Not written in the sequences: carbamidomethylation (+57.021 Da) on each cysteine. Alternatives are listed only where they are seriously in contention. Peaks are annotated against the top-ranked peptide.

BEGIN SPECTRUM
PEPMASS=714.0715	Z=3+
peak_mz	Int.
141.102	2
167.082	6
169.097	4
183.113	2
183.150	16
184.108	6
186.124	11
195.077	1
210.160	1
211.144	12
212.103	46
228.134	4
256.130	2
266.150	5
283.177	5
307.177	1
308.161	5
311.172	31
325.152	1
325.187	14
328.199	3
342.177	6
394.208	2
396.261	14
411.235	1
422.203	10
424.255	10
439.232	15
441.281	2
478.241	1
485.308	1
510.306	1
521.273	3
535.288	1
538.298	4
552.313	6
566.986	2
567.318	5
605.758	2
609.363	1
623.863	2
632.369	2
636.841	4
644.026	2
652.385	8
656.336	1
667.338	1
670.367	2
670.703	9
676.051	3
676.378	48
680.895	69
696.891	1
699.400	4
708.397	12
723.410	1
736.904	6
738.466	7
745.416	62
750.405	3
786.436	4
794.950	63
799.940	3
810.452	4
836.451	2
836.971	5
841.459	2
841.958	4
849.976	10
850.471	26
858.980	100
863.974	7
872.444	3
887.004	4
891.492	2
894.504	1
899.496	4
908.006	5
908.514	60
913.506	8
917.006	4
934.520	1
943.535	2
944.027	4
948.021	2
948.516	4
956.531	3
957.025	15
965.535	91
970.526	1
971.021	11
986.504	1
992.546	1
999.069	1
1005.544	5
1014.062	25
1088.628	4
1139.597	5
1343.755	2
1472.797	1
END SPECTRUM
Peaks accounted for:
858.980	y15²⁺
965.535	y17²⁺
680.895	y12²⁺
794.950	y14²⁺
745.416	y13²⁺
908.514	y16²⁺
676.378	y18³⁺
212.103	internal PN
311.172	internal PNV
850.471	y15-NH3²⁺
1014.062	y18²⁺
183.150	a2
439.232	internal PNVQ
957.025	y17-NH3²⁺
396.261	a4
325.187	b3
211.144	b2
708.397	precursor-NH3³⁺
849.976	y15-H2O²⁺
424.255	b4
652.385	y11²⁺
738.466	y6
736.904	y13-NH3²⁺
552.313	b5
342.177	internal NVQ
184.108	internal PN-CO
1005.544	y18-NH3²⁺
308.161	b3-NH3
538.298	internal PNVQV
786.436	y14-NH3²⁺
228.134	internal VQ
1088.628	y9-NH3
956.531	b17²⁺
750.405	b14²⁺
644.026	y17³⁺
1343.755	y12-NH3
948.021	b17-NH3²⁺
256.130	internal GPT
667.338	internal PNVQVE
535.288	b5-NH3
1472.797	y13-NH3
307.177	b3-H2O
485.308	y4
Candidates, best first: {"LPNVQVEGPTPNRPRKQLP": 0.99}
Formula: C94H158N30O27; Calculated monoisotopic mass: 2139.1913 Da; Mass error: +0.7 ppm; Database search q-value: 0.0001; Protein: Cytokine receptor common subunit beta (Csf2rb, P26955); Measured neutral mass: 2139.193 Da; Order not fixed by the main ion series: P9-R13, K16-Q17, L18-P19

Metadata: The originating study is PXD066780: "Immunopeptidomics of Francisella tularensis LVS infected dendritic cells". No protease digestion was performed before the peptides were measured. Mass spectrometer: Q Exactive.